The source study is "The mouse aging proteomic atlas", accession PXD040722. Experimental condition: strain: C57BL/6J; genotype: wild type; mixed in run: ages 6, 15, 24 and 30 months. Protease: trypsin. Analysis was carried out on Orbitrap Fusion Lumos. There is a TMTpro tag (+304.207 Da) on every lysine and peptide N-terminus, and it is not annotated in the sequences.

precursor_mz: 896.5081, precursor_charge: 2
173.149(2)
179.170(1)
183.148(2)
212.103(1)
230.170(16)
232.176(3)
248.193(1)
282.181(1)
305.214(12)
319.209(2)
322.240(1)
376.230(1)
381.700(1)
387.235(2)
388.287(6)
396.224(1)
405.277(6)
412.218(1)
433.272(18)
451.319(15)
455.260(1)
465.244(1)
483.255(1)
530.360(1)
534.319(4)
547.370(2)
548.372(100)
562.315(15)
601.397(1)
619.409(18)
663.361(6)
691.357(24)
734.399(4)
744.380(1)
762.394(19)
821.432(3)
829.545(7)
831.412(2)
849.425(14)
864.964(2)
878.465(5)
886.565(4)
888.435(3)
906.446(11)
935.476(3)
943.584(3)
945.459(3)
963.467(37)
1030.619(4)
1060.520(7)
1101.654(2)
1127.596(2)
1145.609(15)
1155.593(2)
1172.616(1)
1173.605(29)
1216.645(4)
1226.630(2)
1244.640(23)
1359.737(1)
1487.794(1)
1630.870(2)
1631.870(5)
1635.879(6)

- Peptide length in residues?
  It contains 12 residues.

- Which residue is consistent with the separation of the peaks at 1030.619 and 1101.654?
  The residue mass of alanine (A) is 71.037, which matches the gap of 71.035.

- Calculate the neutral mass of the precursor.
  It comes to 1791.002 Da, via (m/z − 1.00728) × 2.

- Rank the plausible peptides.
  QEEASGGPLAPK
Confidence in the match: 99%
Runners-up: nothing close

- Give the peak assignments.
    212.10 int. GGP
  282.18 int. PLA
  305.21 intact tag
  405.28 a1
  433.27 b1
  451.32 y1
  530.36 y2-H2O
  534.32 a2
  548.37 y2
  562.32 b2
  601.40 y3-H2O
  619.41 y3
  663.36 a3
  691.36 b3
  734.40 a4
  744.38 b4-H2O
  762.39 b4
  821.43 a5
  829.55 y5
  831.41 b5-H2O
  849.43 b5
  886.57 y6
  888.44 b6-H2O
  906.45 b6
  935.48 a7
  943.58 y7
  945.46 b7-H2O
  963.47 b7
  1030.62 y8
  1060.52 b8
  1101.65 y9
  1145.61 a9
  1155.59 b9-H2O
  1173.61 b9
  1216.65 a10
  1226.63 b10-H2O
  1244.64 b10
  1359.74 y11

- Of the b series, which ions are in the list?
  b1, b2, b3, b4, b5, b6, b7, b8, b9 and b10.

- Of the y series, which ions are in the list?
  y1, y2, y3, y5, y6, y7, y8, y9 and y11.

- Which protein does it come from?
  Vasodilator-stimulated phosphoprotein (Vasp, P70460), residues 237 to 248.

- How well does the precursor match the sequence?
  The mass error is -0.4 ppm, as the calculated m/z is 896.5085.